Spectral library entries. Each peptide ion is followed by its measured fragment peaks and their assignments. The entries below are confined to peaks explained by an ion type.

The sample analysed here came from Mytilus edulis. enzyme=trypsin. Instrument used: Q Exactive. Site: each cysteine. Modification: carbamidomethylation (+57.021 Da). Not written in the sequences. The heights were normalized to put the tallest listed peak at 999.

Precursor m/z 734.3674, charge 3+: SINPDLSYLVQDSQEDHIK
(173.128 999) "a2"
(185.092 45) "internal-PD-CO"
(200.138 40) "internal-IN-CO"
(201.123 354) "b2"
(212.103 131) "internal-NP"
(213.086 265) "internal-PD"
(213.159 28) "internal-LV"
(228.133 77) "internal-IN"
(251.150 45) "internal-HI"
(260.196 127) "y2"
(298.140 56) "b3-NH3"
(315.166 90) "b3"
(326.170 203) "internal-PDL"
(327.131 68) "internal-NPD"
(346.176 45) "internal-LSY-H2O"
(364.184 110) "internal-LSY"
(395.191 166) "b4-NH3"
(397.254 219) "y3"
(413.201 103) "internal-PDLS"
(440.210 74) "internal-INPD"
(512.282 116) "y4"
(576.266 78) "internal-PDLSY"
(641.322 110) "y5"
(689.346 130) "internal-PDLSYL"
(752.359 39) "y6-NH3"
(769.376 83) "y6"
(838.412 45) "y7-H2O"
(856.419 350) "y7"
(943.958 138) "y16^2"
(971.438 393) "y8"
(1081.484 115) "y9-H2O"
(1082.476 392) "y9-NH3"
(1099.499 468) "y9"
(1180.557 39) "y10-H2O"
(1181.548 39) "y10-NH3"
(1198.566 572) "y10"
(1311.653 281) "y11"
(1474.716 169) "y12"
(1561.741 192) "y13"
Assignment confidence: 0.90

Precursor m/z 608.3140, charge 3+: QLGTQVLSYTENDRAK
(129.102 306) "y1-H2O"
(130.086 63) "y1-NH3"
(131.081 61) "internal-GT-CO"
(136.075 704) "imm. Y"
(141.065 165) "internal-GT-H2O"
(143.117 290) "internal-LG-CO"
(147.112 86) "y1"
(159.075 68) "internal-GT"
(171.112 81) "internal-LG"
(185.164 73) "internal-VL-CO"
(200.139 60) "y2-H2O"
(201.122 40) "y2-NH3"
(212.103 50) "internal-TQ-H2O"
(213.159 40) "internal-VL"
(214.154 215) "a2"
(223.106 150) "internal-SY-CO"
(224.137 47) "b2-H2O"
(225.122 152) "b2-NH3"
(230.111 42) "internal-TQ"
(251.101 65) "internal-SY"
(269.124 144) "internal-GTQ-H2O"
(287.133 141) "internal-GTQ"
(374.249 230) "y3"
(382.207 86) "b4-H2O"
(383.191 57) "b4-NH3"
(417.208 85) "y7^2"
(489.273 71) "y4"
(498.738 66) "y8^2"
(510.264 401) "b5-H2O"
(511.247 48) "b5-NH3"
(528.272 72) "b5"
(542.254 270) "y9^2"
(598.797 233) "y10^2"
(603.317 338) "y5"
(648.328 130) "y11^2"
(703.356 51) "y12-H2O^2"
(703.844 132) "y12-NH3^2"
(714.349 48) "y6-H2O"
(722.417 69) "b7-H2O"
(732.358 413) "y6"
(809.450 66) "b8-H2O"
(815.401 51) "y7-H2O"
(816.380 53) "y7-NH3"
(833.407 815) "y7"
(979.450 73) "y8-NH3"
(996.475 373) "y8"
(1083.502 999) "y9"
(1196.585 503) "y10"
Assignment confidence: 0.99